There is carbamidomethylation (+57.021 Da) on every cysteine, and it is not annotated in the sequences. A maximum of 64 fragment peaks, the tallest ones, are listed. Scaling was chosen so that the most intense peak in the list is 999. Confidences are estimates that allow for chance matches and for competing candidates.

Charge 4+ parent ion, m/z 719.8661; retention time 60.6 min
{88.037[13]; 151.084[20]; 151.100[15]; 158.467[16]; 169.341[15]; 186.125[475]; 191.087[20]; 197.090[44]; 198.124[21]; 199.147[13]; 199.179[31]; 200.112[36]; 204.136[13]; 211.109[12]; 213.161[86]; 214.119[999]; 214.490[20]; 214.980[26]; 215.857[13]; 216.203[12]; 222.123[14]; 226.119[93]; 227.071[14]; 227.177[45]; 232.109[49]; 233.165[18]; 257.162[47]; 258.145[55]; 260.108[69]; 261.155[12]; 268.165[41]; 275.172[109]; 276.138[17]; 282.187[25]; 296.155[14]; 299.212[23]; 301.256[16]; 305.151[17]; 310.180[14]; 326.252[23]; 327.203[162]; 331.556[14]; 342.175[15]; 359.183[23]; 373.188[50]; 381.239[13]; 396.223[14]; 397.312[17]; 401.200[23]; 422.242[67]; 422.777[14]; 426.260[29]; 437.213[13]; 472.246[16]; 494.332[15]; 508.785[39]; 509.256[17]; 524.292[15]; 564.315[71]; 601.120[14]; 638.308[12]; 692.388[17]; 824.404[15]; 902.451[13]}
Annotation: y2 = 275.17, y3 = 422.24, y5 = 564.32, y7^2 = 396.22, y9^2 = 508.79, b2 = 214.12, b3 = 327.20, y2-H2O = 257.16, y2-NH3 = 258.15, b2-NH3 = 197.09, b3-NH3 = 310.18, a2 = 186.13, int PQ-CO = 198.12, int VL = 213.16, int PQ = 226.12, int VC = 260.11, int LVC = 373.19
Assignment: NVLVCVLAHHFGHDFNPQVQAAFQK 90%
Modified residues: only the fixed ones | Formula: C131H194N38O34S | Monoisotopic mass: 2875.4340 Da | Share of listed intensity explained: 73% | Cleavages seen: 7 of 24 | Observed mass: 2875.435 Da

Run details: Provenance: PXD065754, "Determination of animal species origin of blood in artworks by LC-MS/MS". The sample: extract: tryptic peptide digest. The enzyme used for digestion was trypsin. MS instrument: timsTOF HT.